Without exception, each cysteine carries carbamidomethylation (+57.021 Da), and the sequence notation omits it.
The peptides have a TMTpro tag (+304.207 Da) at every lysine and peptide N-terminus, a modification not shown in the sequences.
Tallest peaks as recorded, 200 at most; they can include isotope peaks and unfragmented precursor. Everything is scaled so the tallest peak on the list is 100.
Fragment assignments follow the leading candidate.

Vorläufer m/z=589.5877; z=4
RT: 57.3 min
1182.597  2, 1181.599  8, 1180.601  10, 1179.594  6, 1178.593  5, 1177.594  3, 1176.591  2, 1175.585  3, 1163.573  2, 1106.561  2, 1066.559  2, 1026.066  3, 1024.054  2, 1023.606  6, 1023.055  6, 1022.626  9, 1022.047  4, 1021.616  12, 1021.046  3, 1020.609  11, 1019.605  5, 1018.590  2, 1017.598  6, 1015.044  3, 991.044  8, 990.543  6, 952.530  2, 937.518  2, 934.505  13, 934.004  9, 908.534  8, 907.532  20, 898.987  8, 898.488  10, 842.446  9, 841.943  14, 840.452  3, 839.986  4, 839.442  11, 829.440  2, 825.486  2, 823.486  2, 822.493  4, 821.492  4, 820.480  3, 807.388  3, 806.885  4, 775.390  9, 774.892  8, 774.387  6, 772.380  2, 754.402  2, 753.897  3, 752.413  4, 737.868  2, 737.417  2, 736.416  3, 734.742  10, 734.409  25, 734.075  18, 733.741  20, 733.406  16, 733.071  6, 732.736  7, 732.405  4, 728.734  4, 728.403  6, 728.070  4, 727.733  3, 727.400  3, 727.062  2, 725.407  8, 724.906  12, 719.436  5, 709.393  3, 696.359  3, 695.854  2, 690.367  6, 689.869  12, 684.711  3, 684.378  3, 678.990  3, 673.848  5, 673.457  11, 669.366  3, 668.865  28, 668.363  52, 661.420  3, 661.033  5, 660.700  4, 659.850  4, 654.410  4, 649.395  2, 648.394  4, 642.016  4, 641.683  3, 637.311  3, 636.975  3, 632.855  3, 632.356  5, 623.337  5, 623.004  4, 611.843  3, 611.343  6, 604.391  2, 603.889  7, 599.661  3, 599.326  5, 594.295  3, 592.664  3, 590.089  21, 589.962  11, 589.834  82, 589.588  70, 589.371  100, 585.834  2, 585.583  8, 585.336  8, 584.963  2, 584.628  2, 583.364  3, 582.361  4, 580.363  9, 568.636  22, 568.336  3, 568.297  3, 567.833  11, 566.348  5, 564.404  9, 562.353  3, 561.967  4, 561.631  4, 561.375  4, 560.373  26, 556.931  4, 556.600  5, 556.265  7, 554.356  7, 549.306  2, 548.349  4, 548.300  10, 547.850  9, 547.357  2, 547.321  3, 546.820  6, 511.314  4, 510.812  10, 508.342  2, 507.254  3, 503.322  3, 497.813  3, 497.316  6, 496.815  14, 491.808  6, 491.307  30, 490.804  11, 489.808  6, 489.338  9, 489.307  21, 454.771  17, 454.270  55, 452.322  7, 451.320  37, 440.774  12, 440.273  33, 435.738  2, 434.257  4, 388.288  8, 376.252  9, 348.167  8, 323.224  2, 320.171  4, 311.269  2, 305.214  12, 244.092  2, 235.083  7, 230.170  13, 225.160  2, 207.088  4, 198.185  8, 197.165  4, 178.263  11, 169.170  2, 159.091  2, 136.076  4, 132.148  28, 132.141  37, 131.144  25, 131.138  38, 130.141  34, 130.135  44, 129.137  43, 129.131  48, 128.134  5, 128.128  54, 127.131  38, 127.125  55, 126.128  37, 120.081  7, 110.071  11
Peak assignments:
ion	m/z
y1 +K	451.32
y2 +E	580.36
y5^2+ +QLR	489.31
y6^2+ +D	546.82
y7^2+ +E	611.34
y8^2+ +N	668.36
y9^2+ +L	724.91
y11^2+ +D(-18.01)H	841.94
y11^3+	561.63
y12^2+ +I	898.49
y12^3+	599.33
y13^2+ +A	934.00
y13^3+	623.00
y14^2+ +L	990.54
y14^3+	660.70
b1 +A	376.25
b2 +L	489.34
b3 +A	560.37
b4 +I	673.46
b6 +D(-18.01)H	907.53
b6^2+	454.27
b7 +L	1020.61
b7^2+	510.81
b8^2+ +N	567.83
b9^2+ +E	632.36
b10^2+ +D	689.87
b11^2+ +Q	753.90
b13^3+ +LR	592.66
y2-H2O	562.35
y3-NH3	719.44
y8-NH3^2+	659.85
parent-NH3^4+	585.34
parent^4+	589.59
int D(-18.01)H-CO	207.09
int D(-18.01)H	235.08
int NE	244.09
int ID(-18.01)H	348.17
immonium H	110.07
whole tag	305.21
tag reporter	126.13
tag reporter	127.13
tag reporter	127.13
tag reporter	128.13
tag reporter	128.13
tag reporter	129.13
tag reporter	129.14
tag reporter	130.14
tag reporter	130.14
tag reporter	131.14
tag reporter	131.14
tag reporter	132.14
tag reporter	132.15
y1 isotope	452.32
b6^2+ isotope	454.77
y5^2+ isotope	489.81
b7^2+ isotope	511.31
y6^2+ isotope	547.32
b3 isotope	561.38
y11^3+ isotope	561.97
b8^2+ isotope	568.34
parent-NH3^4+ isotope	585.58
parent-NH3^4+ 2nd isotope	585.83
parent^4+ isotope	589.83
parent^4+ 2nd isotope	590.09
y12^3+ isotope	599.66
y7^2+ isotope	611.84
y13^3+ isotope	623.34
b9^2+ isotope	632.86
y14^3+ isotope	661.03
y8^2+ isotope	668.87
y8^2+ 2nd isotope	669.37
b10^2+ isotope	690.37
y9^2+ isotope	725.41
b11^2+ isotope	754.40
y11^2+ isotope	842.45
y12^2+ isotope	898.99
b6 isotope	908.53
y13^2+ isotope	934.51
y14^2+ isotope	991.04
b7 isotope	1021.62
b7 2nd isotope	1022.63
Top hit: ALAID(-18.01)HLNEDQLREK
Match confidence: probable, 90%
Mods: dehydration on D5 | Elemental formula: C91[13C]14H173N25[15N]4O31 | Calculated monoisotopic mass: 2354.3203 Da | Intensity explained: 63% | Backbone bonds with an ion: 12 of 14 | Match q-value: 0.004 | Protein: Troponin T, cardiac muscle (Tnnt2, P50752)

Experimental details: The specimen is from Mus musculus. Recorded for this sample: material: heart. Digested with trypsin. MS instrument: Orbitrap Fusion Lumos | fragmentation: HCD.